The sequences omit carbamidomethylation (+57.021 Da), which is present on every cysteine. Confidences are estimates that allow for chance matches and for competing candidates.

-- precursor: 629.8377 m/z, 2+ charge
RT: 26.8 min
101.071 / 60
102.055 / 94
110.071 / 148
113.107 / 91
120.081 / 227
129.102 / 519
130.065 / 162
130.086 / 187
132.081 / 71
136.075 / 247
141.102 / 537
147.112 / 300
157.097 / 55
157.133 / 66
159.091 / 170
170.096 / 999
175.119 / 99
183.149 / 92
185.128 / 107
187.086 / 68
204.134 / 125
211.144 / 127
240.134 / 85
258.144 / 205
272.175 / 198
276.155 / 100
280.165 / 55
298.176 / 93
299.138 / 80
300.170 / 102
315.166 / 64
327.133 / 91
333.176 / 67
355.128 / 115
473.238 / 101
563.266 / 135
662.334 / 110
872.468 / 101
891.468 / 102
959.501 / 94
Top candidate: IWSPLVTEEGK (prob. 0.99)
PTMs: none
Molecular formula: C58H91N13O18
Theoretical neutral mass: 1257.6605 Da
Error: +0.3 ppm
Explained intensity: 37%
Bonds covered: 7 of 10
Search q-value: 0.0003
Species: Equus caballus
Stretches of unproven order: I1-W2, P4-L5, T7-E8
Labelled peaks:
m/z 147.11: y1
m/z 204.13: y2
m/z 333.18: y3
m/z 563.27: y5
m/z 662.33: y6
m/z 872.47: y8
m/z 959.50: y9
m/z 300.17: b2
m/z 129.10: y1-H2O
m/z 130.09: y1-NH3
m/z 315.17: y3-H2O
m/z 272.18: a2
m/z 280.17: int(SPL-H2O)
m/z 298.18: int(SPL)
m/z 102.06: Imm-E
m/z 159.09: Imm-W

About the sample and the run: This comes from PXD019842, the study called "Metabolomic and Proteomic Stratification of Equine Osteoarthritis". The sample is from Equus caballus. Cleaved with trypsin. The measurements were made on Q Exactive.